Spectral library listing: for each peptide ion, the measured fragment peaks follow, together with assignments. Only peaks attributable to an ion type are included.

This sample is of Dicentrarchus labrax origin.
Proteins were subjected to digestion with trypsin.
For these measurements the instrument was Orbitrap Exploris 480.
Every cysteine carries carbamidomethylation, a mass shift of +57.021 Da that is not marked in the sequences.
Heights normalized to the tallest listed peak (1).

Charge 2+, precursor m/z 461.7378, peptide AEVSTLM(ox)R
159.113 / 0.06 <int. VS-CO>
169.097 / 0.10 <int. VS-H2O>
173.092 / 0.86 <a2+>
175.119 / 0.21 <y1+>
187.108 / 0.06 <int. VS>
201.087 / 1.00 <b2+>
201.122 / 0.11 <int. EV-CO>
229.118 / 0.05 <int. EV>
300.156 / 0.06 <b3+>
322.153 / 0.05 <y2+>
371.240 / 0.04 <y3-CH4SO+>
435.239 / 0.09 <y3+>
472.287 / 0.10 <y4-CH4SO+>
536.286 / 0.19 <y4+>
559.320 / 0.55 <y5-CH4SO+>
623.318 / 0.66 <y5+>
658.388 / 0.55 <y6-CH4SO+>
722.387 / 0.46 <y6+>
How sure: confident

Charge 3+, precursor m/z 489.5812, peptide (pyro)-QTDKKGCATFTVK
120.081 / 0.22 <immonium F>
129.102 / 1.00 <y1-H2O+>
130.086 / 0.33 <y1-NH3+>
147.113 / 0.50 <y1+>
185.092 / 0.09 <a2+>
246.181 / 0.14 <y2+>
418.890 / 0.09 <y11+++>
570.314 / 0.08 <y10++>
595.350 / 0.07 <y5+>
627.827 / 0.07 <y11++>
641.327 / 0.07 <b6+>
How sure: confident

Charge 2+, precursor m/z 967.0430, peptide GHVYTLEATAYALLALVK
129.102 / 0.04 <y1-H2O+>
136.076 / 0.06 <immonium Y>
147.113 / 0.07 <y1+>
167.093 / 0.12 <a2+>
195.088 / 1.00 <b2+>
246.181 / 0.07 <y2+>
276.145 / 0.05 <b3-H2O+>
294.156 / 0.73 <b3+>
359.265 / 0.05 <y3+>
429.226 / 0.05 <a4+>
430.301 / 0.09 <y4+>
457.220 / 0.10 <b4+>
540.256 / 0.09 <b5-H2O+>
543.387 / 0.07 <y5+>
558.266 / 0.09 <b5+>
630.306 / 0.04 <b12-H2O++>
639.311 / 0.10 <b12++>
653.342 / 0.10 <b6-H2O+>
656.471 / 0.05 <y6+>
671.351 / 0.07 <b6+>
695.853 / 0.05 <b13++>
727.507 / 0.04 <y7+>
800.394 / 0.09 <b7+>
871.430 / 0.07 <b8+>
890.571 / 0.06 <y8+>
961.610 / 0.07 <y9+>
1043.516 / 0.04 <b10+>
1062.656 / 0.10 <y10+>
1133.695 / 0.12 <y11+>
1262.737 / 0.17 <y12+>
1277.619 / 0.07 <b12+>
1375.823 / 0.11 <y13+>
1390.698 / 0.04 <b13+>
1476.869 / 0.15 <y14+>
1639.935 / 0.19 <y15+>
1739.014 / 0.08 <y16+>
How sure: confident